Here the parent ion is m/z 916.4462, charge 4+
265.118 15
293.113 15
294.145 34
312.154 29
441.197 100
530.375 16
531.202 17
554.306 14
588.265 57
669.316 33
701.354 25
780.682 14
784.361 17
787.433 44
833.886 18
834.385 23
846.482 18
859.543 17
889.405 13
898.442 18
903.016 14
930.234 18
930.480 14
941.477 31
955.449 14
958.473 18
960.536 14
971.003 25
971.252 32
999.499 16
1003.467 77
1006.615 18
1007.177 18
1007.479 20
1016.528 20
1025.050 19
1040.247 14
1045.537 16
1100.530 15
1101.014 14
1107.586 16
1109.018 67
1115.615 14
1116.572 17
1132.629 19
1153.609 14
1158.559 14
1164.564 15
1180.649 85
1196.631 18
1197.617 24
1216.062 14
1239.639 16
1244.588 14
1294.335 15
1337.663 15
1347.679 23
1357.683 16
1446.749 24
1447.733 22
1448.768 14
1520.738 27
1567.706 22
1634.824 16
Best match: ATNDEIFSILKDVPNPNQVDDDDEGFRFNPLK (confidence 0.90)
Formula: C161H244N42O56; Theoretical neutral mass: 3661.7536 Da; From protein: Nuclear cap-binding protein subunit 1 (Ncbp1, Q3UYV9); Location: 512-543; Organism: Mus musculus
Peak assignments:
312.154,internal-DVP
531.202,b5
554.306,y9 2+
669.316,y11 2+
784.361,y13 2+
833.886,y14 2+
834.385,y14 2+ isotope
889.405,y15-NH3 2+
1003.467,y17 2+
1007.177,y26 3+
1107.586,y9
1109.018,y19 2+
1158.559,y20 2+
1216.062,y21 2+
1337.663,y11
1347.679,b12
1446.749,b13
1567.706,y13

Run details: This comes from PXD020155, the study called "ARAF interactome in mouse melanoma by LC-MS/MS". Species: Mus musculus. Sample details: strain: NRAS-mutated mouse melanoma cells; material: cultured melanoma cells; medium: HAM F-12 with 10% fetal bovine serum; extract: anti-ARAF immunoprecipitation, on-bead tryptic digest. enzyme=trypsin. Peptides were fragmented with HCD and the spectra were recorded on Q Exactive HF-X.